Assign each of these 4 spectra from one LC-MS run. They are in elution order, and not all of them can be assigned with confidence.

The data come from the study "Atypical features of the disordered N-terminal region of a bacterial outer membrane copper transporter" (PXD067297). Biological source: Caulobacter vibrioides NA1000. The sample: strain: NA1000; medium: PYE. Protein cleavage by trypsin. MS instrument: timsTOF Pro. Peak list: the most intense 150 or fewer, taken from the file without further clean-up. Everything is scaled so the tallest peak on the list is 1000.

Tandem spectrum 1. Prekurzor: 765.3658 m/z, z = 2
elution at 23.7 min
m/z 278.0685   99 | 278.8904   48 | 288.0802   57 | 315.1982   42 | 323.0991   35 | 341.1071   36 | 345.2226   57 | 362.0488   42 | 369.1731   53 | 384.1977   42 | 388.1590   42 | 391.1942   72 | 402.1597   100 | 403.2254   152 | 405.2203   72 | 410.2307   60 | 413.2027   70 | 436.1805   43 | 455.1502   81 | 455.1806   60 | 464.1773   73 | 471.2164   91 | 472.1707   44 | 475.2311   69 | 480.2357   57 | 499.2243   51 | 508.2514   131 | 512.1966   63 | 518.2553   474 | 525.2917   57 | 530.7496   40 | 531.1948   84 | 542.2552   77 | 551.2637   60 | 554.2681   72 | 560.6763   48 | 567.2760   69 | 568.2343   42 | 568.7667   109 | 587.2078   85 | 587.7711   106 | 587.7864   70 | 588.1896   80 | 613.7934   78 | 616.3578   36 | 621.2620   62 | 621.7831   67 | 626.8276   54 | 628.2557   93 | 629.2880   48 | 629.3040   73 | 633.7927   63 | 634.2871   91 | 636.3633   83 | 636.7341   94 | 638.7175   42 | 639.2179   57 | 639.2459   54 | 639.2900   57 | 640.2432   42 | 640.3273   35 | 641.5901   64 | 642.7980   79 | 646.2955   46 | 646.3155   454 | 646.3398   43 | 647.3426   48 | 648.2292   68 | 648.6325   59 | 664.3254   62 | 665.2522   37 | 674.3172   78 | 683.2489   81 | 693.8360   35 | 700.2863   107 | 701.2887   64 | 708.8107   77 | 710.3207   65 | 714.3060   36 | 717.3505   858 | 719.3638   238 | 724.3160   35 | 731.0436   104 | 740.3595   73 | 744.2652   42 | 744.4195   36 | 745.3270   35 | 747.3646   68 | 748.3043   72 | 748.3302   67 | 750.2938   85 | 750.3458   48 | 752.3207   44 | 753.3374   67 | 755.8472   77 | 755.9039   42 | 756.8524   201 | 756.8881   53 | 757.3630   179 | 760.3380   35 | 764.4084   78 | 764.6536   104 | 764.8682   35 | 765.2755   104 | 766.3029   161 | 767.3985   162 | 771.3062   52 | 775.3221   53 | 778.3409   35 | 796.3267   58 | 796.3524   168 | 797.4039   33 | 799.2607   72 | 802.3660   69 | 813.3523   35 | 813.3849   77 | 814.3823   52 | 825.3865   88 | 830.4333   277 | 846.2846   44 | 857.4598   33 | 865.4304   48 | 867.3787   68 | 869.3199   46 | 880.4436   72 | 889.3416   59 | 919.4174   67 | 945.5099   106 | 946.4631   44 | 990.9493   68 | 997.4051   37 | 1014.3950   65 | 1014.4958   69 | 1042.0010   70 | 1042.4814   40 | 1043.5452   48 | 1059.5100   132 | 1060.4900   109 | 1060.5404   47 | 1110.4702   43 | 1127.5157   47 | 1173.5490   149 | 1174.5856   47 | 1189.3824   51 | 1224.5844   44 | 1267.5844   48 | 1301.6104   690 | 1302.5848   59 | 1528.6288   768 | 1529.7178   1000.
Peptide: LDQNN(deam)NLAQDDLR, 60%; LDQNNN(deam)LAQDDLR, 35%
The doubt is over which residue is modified.
Assigned peaks, taking the likeliest candidate: y3 403.23 | y4 518.26 | y5 646.32 | y6 717.35 | y7 830.43 | y9 1059.51 | y10 1173.55 | y11 1301.61 | y12++ 708.81 | b4 471.22 | b6 700.29 | b7 813.38 | y5-NH3 629.29 | y9-NH3 1042.48 | y11-NH3++ 642.80 | b5-H2O 568.23 | b6-NH3 683.25 | b7-NH3 796.35 | b8-NH3 867.38 | b10-NH3 1110.47 | precursor-NH3++ 756.85 | precursor 1529.72 | b6 isotope 701.29 | b7 isotope 814.38

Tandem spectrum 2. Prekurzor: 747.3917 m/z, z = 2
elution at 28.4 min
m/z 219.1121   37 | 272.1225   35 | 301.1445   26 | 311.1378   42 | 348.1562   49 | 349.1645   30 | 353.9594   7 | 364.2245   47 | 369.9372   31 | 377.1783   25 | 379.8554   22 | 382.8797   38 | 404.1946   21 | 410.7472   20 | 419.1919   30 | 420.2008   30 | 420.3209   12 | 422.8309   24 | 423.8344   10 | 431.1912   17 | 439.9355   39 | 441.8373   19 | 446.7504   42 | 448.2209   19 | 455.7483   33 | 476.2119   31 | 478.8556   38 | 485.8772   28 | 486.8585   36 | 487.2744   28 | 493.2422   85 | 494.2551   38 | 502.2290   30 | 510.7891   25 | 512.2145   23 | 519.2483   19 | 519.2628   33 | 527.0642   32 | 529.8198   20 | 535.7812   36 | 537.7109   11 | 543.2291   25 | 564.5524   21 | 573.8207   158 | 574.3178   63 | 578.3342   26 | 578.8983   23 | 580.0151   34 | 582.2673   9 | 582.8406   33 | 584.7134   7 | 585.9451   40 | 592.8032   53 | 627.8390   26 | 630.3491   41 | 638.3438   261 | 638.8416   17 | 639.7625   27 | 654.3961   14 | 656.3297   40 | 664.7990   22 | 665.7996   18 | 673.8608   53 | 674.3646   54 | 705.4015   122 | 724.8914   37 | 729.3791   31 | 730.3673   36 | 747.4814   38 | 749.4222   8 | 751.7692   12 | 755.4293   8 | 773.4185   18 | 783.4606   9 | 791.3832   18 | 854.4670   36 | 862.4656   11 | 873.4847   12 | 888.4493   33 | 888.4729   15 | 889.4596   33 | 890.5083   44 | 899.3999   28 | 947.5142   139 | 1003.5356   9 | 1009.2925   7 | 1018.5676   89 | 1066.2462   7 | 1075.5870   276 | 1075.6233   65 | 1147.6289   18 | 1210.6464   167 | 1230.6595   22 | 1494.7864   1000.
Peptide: FAEAGAGK(cam)VLSGMAK, 70%
Assigned peaks: y5 493.24 | y7 705.40 | y8 890.51 | y10 1018.57 | y11 1075.59 | y12++ 573.82 | y13++ 638.34 | y14++ 673.86 | b2 219.11 | b3 348.16 | b4 419.19 | b5 476.21 | b9 888.45 | y8-NH3 873.48 | b11-H2O++ 535.78 | a5 448.22 | internal-AEA 272.12 | y12++ isotope 574.32 | y13++ isotope 638.84 | y14++ isotope 674.36 | b9 isotope 889.46

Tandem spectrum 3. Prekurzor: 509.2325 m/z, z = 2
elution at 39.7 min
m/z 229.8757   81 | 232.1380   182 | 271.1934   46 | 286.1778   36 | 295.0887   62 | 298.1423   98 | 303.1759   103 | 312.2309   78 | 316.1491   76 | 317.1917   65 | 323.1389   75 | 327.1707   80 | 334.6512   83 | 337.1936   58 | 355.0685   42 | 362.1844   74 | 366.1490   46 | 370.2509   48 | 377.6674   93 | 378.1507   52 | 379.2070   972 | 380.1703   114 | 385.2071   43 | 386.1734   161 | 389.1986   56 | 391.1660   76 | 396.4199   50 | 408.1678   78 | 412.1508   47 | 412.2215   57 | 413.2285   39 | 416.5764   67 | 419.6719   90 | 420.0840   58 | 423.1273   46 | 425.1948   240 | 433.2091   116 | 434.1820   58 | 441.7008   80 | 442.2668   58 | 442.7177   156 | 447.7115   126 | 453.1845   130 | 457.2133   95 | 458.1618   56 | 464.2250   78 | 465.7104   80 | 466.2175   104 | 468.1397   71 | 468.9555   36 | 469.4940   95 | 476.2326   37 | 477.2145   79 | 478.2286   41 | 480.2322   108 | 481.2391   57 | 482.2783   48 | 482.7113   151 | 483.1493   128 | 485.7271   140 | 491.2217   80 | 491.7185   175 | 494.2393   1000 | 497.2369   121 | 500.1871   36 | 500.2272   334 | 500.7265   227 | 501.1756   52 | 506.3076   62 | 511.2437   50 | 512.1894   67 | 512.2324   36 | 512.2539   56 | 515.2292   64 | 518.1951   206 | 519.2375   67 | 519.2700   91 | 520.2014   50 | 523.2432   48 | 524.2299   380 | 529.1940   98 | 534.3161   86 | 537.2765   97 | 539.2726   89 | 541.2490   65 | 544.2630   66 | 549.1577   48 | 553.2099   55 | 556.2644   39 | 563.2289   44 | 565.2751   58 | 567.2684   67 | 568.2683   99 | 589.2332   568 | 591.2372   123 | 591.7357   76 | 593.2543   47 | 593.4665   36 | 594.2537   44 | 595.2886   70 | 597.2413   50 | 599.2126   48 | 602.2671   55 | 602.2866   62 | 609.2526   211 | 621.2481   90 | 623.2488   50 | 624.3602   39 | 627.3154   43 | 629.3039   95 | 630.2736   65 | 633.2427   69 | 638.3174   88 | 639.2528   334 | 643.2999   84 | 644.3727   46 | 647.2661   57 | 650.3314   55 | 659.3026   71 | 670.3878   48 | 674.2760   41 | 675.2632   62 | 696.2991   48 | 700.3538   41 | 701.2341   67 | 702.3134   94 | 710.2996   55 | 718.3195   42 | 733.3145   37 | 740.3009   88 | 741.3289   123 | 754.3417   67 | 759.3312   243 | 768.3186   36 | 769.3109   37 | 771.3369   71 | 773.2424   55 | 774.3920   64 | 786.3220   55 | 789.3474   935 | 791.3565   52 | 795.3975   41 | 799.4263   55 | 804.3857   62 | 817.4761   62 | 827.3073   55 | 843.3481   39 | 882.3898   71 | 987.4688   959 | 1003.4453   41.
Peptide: unknown

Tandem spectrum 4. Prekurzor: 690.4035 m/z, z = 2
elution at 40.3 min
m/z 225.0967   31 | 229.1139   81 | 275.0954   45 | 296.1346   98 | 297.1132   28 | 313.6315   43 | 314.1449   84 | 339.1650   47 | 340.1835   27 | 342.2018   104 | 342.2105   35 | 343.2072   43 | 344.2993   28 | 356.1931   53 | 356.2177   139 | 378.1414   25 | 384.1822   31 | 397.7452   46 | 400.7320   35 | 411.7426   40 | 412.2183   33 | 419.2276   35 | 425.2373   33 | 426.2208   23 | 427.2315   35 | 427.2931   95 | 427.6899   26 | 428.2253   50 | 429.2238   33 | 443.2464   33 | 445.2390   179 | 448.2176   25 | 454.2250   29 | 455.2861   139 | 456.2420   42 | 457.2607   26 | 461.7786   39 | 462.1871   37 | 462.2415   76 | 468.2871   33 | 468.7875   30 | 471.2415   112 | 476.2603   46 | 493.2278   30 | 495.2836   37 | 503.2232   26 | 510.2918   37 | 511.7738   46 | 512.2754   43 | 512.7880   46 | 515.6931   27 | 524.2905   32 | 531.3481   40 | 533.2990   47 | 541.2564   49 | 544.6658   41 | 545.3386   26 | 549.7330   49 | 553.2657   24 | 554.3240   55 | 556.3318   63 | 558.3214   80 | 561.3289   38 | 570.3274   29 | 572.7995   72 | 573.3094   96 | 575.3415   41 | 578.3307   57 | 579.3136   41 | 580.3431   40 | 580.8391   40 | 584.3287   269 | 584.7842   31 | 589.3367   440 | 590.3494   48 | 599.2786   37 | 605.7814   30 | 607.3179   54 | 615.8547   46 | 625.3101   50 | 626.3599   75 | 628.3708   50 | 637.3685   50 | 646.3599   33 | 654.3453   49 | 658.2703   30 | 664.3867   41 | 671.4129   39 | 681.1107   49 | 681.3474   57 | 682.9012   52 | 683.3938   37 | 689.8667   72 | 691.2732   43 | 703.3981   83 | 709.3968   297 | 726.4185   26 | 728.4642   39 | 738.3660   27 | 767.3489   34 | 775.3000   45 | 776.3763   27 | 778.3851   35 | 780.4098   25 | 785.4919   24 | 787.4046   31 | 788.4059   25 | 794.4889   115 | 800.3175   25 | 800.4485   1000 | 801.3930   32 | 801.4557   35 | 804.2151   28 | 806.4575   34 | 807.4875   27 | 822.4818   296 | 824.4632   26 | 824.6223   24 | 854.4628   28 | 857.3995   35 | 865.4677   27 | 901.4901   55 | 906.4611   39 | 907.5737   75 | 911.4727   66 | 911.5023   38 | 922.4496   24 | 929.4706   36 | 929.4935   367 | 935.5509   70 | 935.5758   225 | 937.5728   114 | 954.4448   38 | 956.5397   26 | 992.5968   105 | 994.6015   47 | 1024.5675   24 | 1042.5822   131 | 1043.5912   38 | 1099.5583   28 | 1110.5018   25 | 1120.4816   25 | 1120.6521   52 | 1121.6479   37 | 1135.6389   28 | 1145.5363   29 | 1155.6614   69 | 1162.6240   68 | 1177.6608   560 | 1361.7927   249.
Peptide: AAERPAIIIGQGAL, 99%
Molecular formula: C61H106N18O18
Bonds covered: 7 of 13
Stretches of unproven order: A1-R4, P5-I7, A13-L14
Assigned peaks: y5 445.24 | y6 558.32 | y7 671.41 | b4 428.23 | b7 709.40 | b8 822.48 | b8++ 411.74 | b9 935.58 | b9++ 468.29 | b10 992.60 | b11 1120.65 | b12 1177.66 | b12++ 589.34 | y10-NH3 935.55 | y13-NH3++ 646.36 | b12-H2O++ 580.34 | b13-H2O++ 615.85 | a8 794.49 | a9 907.57 | internal-GQGA 314.14 | internal-IGQG 356.19 | b9++ isotope 468.79 | b11 isotope 1121.65